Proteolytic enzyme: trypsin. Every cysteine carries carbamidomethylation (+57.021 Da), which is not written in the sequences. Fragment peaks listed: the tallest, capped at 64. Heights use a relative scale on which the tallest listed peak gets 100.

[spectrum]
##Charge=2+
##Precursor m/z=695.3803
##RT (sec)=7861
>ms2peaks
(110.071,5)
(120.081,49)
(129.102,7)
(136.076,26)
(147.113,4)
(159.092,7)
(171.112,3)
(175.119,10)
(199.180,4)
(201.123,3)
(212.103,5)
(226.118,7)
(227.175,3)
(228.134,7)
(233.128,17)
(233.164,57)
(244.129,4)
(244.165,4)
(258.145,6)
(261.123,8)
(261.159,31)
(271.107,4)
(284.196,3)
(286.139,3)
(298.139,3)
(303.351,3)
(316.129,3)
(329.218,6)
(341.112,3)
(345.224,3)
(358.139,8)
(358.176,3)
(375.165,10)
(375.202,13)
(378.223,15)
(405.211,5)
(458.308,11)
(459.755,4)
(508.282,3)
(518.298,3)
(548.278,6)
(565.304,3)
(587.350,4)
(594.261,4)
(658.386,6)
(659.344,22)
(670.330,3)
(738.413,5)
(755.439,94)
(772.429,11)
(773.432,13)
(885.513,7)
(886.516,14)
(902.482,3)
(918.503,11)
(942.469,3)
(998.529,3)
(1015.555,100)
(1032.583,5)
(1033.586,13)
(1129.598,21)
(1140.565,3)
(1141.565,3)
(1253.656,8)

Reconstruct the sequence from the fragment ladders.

With m/z 695.3803 and charge 2+, the precursor has a neutral mass of 1388.746 Da.

We read the y series from the C-terminus, starting from water plus a proton (19.018):
y1 175.119: +156.101 = R
y3 345.224: +170.105 = a gap, perhaps A + V, or G + L/I
y4 458.308: +113.084 = L/I
y5 587.350: +129.042 = E
y6 658.386: +71.036 = A
y7 755.439: +97.053 = P
y8 918.503: +163.064 = Y
y9 1015.555: +97.052 = P
y10 1129.598: +114.043 = N
Gap between the last y ion and the whole peptide (MH+): 260.16 = a gap, perhaps F + L/I

b-ion ladder, read starting at the N-terminus, from a single proton (1.007):
b2 261.159: +260.152 = a gap, perhaps F + L/I
b3 375.202: +114.043 = N

What the steps support is [260.152 Da]NPYPAEL[170.105 Da]R; they leave the rest open. I and L are not distinguished.

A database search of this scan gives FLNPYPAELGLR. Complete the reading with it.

260.152 = FL (calculated 260.152)
170.105 = GL (calculated 170.106)
The peptide's calculated mass is 1388.745 Da.

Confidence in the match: high
Assignments:
120.081: immonium F
136.076: immonium Y
171.112: int. LG
175.119: y1+
212.103: int. NP
228.134: int. LN
233.128: int. PY-CO
233.164: a2+
261.123: int. PY
261.159: b2+
284.196: int. LGL
298.139: int. PAE
345.224: y3+
358.176: b3-NH3+
375.165: int. NPY
375.202: b3+
378.223: y7++
458.308: y4+
459.755: y8++
508.282: y9++
565.304: y10++
587.350: y5+
658.386: y6+
738.413: y7-NH3+
755.439: y7+
918.503: y8+
998.529: y9-NH3+
1015.555: y9+
1129.598: y10+